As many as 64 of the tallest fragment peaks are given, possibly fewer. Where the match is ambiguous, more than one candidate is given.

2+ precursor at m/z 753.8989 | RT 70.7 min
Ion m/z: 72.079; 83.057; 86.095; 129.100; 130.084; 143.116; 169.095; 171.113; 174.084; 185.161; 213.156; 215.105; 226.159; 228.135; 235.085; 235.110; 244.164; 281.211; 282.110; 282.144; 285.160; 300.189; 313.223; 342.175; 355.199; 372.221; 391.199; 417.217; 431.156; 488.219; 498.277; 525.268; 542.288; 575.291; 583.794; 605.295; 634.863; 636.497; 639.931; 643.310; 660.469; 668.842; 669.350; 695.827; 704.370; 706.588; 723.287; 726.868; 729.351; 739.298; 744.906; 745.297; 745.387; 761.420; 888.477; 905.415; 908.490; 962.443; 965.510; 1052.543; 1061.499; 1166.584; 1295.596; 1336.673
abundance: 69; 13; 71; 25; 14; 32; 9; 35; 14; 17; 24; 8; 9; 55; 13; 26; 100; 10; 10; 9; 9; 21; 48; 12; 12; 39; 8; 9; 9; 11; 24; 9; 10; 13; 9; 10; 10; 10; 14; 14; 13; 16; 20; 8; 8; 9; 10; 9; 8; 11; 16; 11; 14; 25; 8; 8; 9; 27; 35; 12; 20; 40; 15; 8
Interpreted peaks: 72.079 -> immonium V | 86.095 -> immonium L/I | 130.084 -> y1-NH3 | 143.116 -> a2 | 171.113 -> b2 | 228.135 -> b3 | 244.164 -> y2 | 355.199 -> y3-NH3 | 372.221 -> y3 | 525.268 -> b6-NH3 | 542.288 -> b6 | 575.291 -> y10-NH3++ | 583.794 -> y10++ | 668.842 -> y12++ | 704.370 -> y13++ | 729.351 -> b8-NH3 | 744.906 -> precursor-H2O++ | 745.387 -> precursor-NH3++ | 761.420 -> y6 | 908.490 -> y7 | 965.510 -> y8 | 1052.543 -> y9 | 1166.584 -> y10 | 1336.673 -> y12
Possible identities:
- VAGINSGFFELQPK (0.99)
Elemental formula: C70H107N17O20 | Error: -3.0 ppm | Intensity explained: 54% | Bonds covered: 10 of 13 | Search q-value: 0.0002 | Observed mass: 1505.783 Da

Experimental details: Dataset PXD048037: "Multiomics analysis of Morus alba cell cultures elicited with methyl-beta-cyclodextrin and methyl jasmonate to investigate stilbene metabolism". The sample was sourced from Morus alba. Sample conditions: material: suspension culture cells; extract: total protein, phenol extraction, tryptic digest; time: 72 h. For digestion, trypsin was used. Acquisition details: instrument 6550 iFunnel Q-TOF LC/MS, fragmentation CID.